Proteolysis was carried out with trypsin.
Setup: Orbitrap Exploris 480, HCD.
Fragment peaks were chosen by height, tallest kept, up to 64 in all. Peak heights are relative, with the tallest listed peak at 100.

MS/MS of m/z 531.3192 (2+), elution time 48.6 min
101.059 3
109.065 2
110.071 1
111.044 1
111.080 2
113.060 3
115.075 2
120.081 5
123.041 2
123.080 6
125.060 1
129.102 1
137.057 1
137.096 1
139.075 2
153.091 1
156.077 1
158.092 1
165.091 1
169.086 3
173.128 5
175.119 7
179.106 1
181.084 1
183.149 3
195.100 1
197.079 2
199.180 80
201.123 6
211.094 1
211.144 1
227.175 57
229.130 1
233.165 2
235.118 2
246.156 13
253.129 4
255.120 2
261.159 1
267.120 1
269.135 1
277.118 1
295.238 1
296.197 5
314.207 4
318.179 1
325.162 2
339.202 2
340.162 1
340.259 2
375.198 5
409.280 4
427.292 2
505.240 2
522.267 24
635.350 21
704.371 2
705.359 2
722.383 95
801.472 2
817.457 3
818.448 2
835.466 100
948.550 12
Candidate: LLISLFEAR
Match confidence: almost certain
PTMs: none
Elemental formula: C50H84N12O13
Intensity explained: 87%
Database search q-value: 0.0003
Observed mass: 1060.624 Da
Residues the ladder does not order: none
Annotated peaks: 120.081 Imm-F, 158.092 y1-17, 173.128 int IS-28, 175.119 y1, 199.180 a2, 201.123 int IS, 227.175 b2, 229.130 y2-17, 233.165 int LF-28, 246.156 y2, 261.159 int LF, 277.118 int FE, 296.197 int LIS-18, 314.207 int LIS, 318.179 y5^2, 340.259 b3, 375.198 y3, 409.280 b4-18, 427.292 b4, 505.240 y4-17, 522.267 y4, 635.350 y5, 704.371 y6-18, 705.359 y6-17, 722.383 y6, 817.457 y7-18, 835.466 y7, 948.550 y8